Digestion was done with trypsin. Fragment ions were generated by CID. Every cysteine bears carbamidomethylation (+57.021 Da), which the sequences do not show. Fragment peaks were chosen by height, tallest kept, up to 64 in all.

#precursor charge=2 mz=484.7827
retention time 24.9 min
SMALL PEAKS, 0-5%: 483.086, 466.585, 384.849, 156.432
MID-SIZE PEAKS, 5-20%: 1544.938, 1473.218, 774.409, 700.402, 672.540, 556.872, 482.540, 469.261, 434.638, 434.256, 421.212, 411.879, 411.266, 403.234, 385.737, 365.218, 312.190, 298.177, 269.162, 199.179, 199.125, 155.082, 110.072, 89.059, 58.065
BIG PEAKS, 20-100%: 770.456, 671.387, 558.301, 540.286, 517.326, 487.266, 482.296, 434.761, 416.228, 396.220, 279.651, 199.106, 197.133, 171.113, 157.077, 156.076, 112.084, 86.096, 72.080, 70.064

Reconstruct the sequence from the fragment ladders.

The precursor is at m/z 484.7827, its charge is 2+, and its neutral mass is 967.551 Da.

y ladder as read from the C-terminus, with water plus a proton (19.018) as the base:
y1 156.076: +137.058 = H
y2 269.162: +113.086 = L/I
y3 416.228: +147.066 = F
y4 487.266: +71.038 = A
y5 558.301: +71.035 = A
y6 671.387: +113.086 = L/I
y7 770.456: +99.069 = V
Difference between MH+ and the last y ion: 198.10 = a gap consistent with P + T

From a start of one proton (1.007), the b ions read from the N-terminal end:
b2 199.106: +198.099 = a gap consistent with P + T
b3 298.177: +99.071 = V
b4 411.266: +113.089 = L/I
b5 482.296: +71.030 = A
b7 700.402: +218.106 = a gap consistent with A + F
Subtract the last b ion from the whole peptide (MH+, less water): 250.15 = a gap consistent with H + L/I

These singly charged ions give only part of the sequence: <198.099>VLAAFLH. Each L may be isoleucine.

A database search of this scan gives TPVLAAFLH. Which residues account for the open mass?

Gap 198.099 -> TP (198.100)
Its calculated mass is 967.549 Da, and the precursor gives 967.551.

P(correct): 99%
Fragment ions: {"immonium P": 70.06, "immonium V": 72.08, "immonium L/I": 86.10, "immonium H": 110.07, "y1": 156.08, "a2": 171.11, "b2": 199.11, "y2": 269.16, "y5^2": 279.65, "b3": 298.18, "y7^2": 385.74, "internal LAAF": 403.23, "b4": 411.27, "y3": 416.23, "y8^2": 434.26, "b5": 482.30, "y4": 487.27, "y5": 558.30, "y6": 671.39, "b7": 700.40, "y7": 770.46}